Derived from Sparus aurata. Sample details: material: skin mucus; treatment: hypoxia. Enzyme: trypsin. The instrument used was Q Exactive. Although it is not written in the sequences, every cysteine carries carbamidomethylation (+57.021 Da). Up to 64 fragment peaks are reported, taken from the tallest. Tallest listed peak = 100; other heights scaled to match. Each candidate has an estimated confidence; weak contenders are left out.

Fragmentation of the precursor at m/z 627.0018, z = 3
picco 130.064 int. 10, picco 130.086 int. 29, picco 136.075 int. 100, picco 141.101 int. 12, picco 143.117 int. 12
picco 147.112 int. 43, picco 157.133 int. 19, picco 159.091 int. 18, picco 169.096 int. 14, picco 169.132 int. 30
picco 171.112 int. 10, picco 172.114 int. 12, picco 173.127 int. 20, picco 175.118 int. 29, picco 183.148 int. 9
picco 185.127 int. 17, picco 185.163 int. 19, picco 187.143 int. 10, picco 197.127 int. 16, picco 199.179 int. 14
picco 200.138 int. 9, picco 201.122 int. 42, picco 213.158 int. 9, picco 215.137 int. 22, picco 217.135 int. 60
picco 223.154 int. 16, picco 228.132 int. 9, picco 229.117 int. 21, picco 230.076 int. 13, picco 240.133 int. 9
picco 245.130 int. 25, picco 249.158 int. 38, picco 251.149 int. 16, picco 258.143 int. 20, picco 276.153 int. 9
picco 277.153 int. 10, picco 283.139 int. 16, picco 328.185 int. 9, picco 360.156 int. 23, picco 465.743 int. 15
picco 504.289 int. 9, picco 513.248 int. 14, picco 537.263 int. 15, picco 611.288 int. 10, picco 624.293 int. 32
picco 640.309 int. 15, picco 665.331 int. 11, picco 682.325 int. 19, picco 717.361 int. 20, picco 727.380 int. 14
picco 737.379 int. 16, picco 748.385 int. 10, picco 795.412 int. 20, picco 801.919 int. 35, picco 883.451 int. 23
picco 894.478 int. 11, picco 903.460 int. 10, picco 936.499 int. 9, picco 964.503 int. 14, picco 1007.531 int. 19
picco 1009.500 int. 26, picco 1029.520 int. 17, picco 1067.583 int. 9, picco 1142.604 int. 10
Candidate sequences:
1) IYARPWQGGLLSGGFEK (99%)
Mass error: +2.5 ppm
Bonds covered: 10 of 16
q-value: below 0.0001
Protein match: Pyruvate dehydrogenase phosphatase regulatory subunit, mitochondrial (PDPR, A0A671Y7L7)
Taxon: Sparus aurata
Measured neutral mass: 1877.984 Da
Peak identities:
picco 130.064 int. 10 <unknown>, picco 130.086 int. 29 <y1-17>, picco 136.075 int. 100 <imm(Y)>, picco 141.101 int. 12 <unknown>, picco 143.117 int. 12 <unknown>
picco 147.112 int. 43 <y1>, picco 157.133 int. 19 <unknown>, picco 159.091 int. 18 <imm(W)>, picco 169.096 int. 14 <unknown>, picco 169.132 int. 30 <unknown>
picco 171.112 int. 10 <unknown>, picco 172.114 int. 12 <unknown>, picco 173.127 int. 20 <unknown>, picco 175.118 int. 29 <unknown>, picco 183.148 int. 9 <unknown>
picco 185.127 int. 17 <unknown>, picco 185.163 int. 19 <unknown>, picco 187.143 int. 10 <unknown>, picco 197.127 int. 16 <unknown>, picco 199.179 int. 14 <unknown>
picco 200.138 int. 9 <unknown>, picco 201.122 int. 42 <unknown>, picco 213.158 int. 9 <unknown>, picco 215.137 int. 22 <unknown>, picco 217.135 int. 60 <unknown>
picco 223.154 int. 16 <unknown>, picco 228.132 int. 9 <int. GGL>, picco 229.117 int. 21 <unknown>, picco 230.076 int. 13 <unknown>, picco 240.133 int. 9 <unknown>
picco 245.130 int. 25 <unknown>, picco 249.158 int. 38 <a2>, picco 251.149 int. 16 <unknown>, picco 258.143 int. 20 <y2-18>, picco 276.153 int. 9 <y2>
picco 277.153 int. 10 <b2>, picco 283.139 int. 16 <unknown>, picco 328.185 int. 9 <unknown>, picco 360.156 int. 23 <unknown>, picco 465.743 int. 15 <unknown>
picco 504.289 int. 9 <b4>, picco 513.248 int. 14 <unknown>, picco 537.263 int. 15 <y5>, picco 611.288 int. 10 <unknown>, picco 624.293 int. 32 <y6>
picco 640.309 int. 15 <unknown>, picco 665.331 int. 11 <unknown>, picco 682.325 int. 19 <unknown>, picco 717.361 int. 20 <unknown>, picco 727.380 int. 14 <unknown>
picco 737.379 int. 16 <y7>, picco 748.385 int. 10 <unknown>, picco 795.412 int. 20 <unknown>, picco 801.919 int. 35 <y15^2+>, picco 883.451 int. 23 <y16^2+>
picco 894.478 int. 11 <unknown>, picco 903.460 int. 10 <unknown>, picco 936.499 int. 9 <unknown>, picco 964.503 int. 14 <y10>, picco 1007.531 int. 19 <unknown>
picco 1009.500 int. 26 <unknown>, picco 1029.520 int. 17 <b9>, picco 1067.583 int. 9 <unknown>, picco 1142.604 int. 10 <b10>